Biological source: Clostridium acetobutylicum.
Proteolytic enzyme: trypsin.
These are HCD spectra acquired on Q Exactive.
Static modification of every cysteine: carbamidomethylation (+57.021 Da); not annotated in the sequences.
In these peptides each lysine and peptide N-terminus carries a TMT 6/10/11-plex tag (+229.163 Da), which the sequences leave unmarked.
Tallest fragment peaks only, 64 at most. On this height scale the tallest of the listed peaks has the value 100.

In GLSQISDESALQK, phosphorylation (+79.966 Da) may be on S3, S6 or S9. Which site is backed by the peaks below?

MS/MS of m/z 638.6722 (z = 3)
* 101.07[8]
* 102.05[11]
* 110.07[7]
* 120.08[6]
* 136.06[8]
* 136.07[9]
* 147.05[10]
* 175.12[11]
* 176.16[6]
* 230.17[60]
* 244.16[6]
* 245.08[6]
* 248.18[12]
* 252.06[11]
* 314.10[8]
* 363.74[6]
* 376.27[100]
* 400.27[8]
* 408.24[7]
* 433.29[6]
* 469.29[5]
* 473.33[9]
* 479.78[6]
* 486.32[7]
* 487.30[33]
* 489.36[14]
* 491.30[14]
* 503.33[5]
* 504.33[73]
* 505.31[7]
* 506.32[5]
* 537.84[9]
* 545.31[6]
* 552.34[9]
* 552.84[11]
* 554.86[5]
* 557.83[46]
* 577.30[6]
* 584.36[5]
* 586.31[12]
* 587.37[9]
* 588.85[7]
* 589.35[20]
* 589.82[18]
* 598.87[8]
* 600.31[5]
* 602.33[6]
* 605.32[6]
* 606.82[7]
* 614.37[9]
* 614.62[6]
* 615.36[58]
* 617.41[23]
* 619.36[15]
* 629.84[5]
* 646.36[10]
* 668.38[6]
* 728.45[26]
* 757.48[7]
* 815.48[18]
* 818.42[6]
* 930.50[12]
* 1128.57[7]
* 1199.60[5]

It sits on S9: GLSQISDES[+79.9663]ALQK. A modification at S9 accounts for b6 at 815.48 and b7 at 930.50, whereas one at S6 does not. What is seen for b4 at 615.36, b5 at 728.45 and b6 at 815.48 fits S9 and does not fit S3.

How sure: 0.99
Peak assignments:
376.27,y1 +K
504.33,y2 +Q
617.41,y3 +L
400.27,b2 +GL
487.30,b3 +S
615.36,b4 +Q
728.45,b5 +I
815.48,b6 +S
930.50,b7 +D
486.32,y2-H2O
244.16,y2-NH3++
757.48,y5-H3PO4
469.29,b3-H2O
1128.57,b9-H3PO4
1199.60,b10-H3PO4
587.37,a4
245.08,internal-DE
101.07,immonium Q
102.05,immonium E
230.17,intact tag